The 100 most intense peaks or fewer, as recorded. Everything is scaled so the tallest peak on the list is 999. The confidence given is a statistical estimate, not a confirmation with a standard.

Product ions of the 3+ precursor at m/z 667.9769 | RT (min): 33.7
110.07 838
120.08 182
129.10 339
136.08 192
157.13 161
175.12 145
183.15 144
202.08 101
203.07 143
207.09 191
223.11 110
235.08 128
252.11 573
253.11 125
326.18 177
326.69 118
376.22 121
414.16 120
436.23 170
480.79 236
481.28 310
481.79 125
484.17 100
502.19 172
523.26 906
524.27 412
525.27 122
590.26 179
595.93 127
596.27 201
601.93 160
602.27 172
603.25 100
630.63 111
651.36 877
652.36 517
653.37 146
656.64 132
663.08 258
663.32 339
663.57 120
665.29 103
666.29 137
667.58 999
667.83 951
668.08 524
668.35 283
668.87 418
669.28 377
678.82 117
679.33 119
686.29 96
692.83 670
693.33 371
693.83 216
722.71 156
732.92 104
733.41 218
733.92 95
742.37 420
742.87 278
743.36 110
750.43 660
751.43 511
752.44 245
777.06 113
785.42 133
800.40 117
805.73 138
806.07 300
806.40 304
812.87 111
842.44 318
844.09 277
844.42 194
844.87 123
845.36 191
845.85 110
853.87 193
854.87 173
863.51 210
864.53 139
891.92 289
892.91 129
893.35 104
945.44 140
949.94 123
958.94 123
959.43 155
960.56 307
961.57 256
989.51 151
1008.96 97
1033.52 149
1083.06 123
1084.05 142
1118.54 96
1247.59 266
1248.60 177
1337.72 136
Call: ALVRESEGFEEHVPSDNS
Confidence in the match: 90%
Calculated monoisotopic mass: 2000.9076 Da; Precursor mass error: +0.7 ppm; Bonds covered: 8 of 17; From protein: Protein yippee-like 5 (YPEL5, P62699); Protein positions: 104-121; Species: Homo sapiens; Order taken from the database: A1-E7, P14-D16, N17-S18
Fragment matches: b_7 (785.42) | b_8 (842.44) | b_9 (989.51) | b_10 (1118.54) | b_11 (1247.59) | b_12^2+ (692.83) | b_13^2+ (742.37) | b_16^2+ (891.92) | y_2-H2O (202.08) | y_2-NH3 (203.07) | y_5-NH3 (502.19) | a_2 (157.13) | internal-PSDN (414.16) | immonium H (110.07) | immonium F (120.08) | b_12^2+ 13C (693.33) | b_12^2+ 13C2 (693.83) | b_13^2+ 13C (742.87) | b_13^2+ 13C2 (743.36) | b_11 13C (1248.60)

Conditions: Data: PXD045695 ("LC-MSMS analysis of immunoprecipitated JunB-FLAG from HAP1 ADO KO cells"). The analysed material came from Homo sapiens. The study asks whether N-terminal cysteine proteins are acetylated by NatA or oxidised by the oxygen-sensing enzyme ADO. Here, FLAG-tagged JunB was immunoprecipitated from ADO knockout HAP1 cells treated with control siRNA or siRNA against NAA10 or NAA20, with two biological replicates each. The JunB N-terminal acetylation status was then determined by LC-MS/MS. Digestion enzyme: trypsin. Instrument: Orbitrap Eclipse (fragmentation by HCD).